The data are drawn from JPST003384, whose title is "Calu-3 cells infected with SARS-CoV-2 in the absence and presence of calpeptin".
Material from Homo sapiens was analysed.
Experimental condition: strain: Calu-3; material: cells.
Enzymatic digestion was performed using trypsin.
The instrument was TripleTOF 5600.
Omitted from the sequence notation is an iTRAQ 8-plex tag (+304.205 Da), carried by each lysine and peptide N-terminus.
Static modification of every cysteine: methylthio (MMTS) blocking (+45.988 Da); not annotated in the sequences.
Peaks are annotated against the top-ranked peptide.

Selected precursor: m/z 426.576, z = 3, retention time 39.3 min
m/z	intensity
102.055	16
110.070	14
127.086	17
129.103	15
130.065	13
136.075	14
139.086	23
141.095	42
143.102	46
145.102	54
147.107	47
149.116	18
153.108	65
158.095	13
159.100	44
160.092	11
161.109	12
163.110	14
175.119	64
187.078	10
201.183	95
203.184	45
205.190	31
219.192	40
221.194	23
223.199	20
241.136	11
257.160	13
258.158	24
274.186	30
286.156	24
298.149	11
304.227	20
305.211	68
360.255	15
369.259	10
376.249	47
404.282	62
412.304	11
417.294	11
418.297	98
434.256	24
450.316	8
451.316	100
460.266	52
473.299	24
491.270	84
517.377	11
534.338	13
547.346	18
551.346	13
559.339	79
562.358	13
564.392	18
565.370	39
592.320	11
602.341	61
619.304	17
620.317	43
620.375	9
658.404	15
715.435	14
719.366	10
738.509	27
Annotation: immonium E 102.055, y1-NH3 158.095, y1 175.119, y2-NH3 257.160, y2 274.186, tag ion 305.211, b1 376.249, y3 460.266, b2 491.270, y4 559.339, a3 592.320, b3 620.317, y5 658.404
Call: ADEVVWVR (prob. 0.99)
Molecular formula: C51[13C]7H92N15[15N]O16; Theoretical neutral mass: 1276.7082 Da; Matched intensity: 27%; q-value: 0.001; From protein: Aspartate--tRNA ligase, cytoplasmic (DARS1, P14868); Precursor neutral mass: 1276.706 Da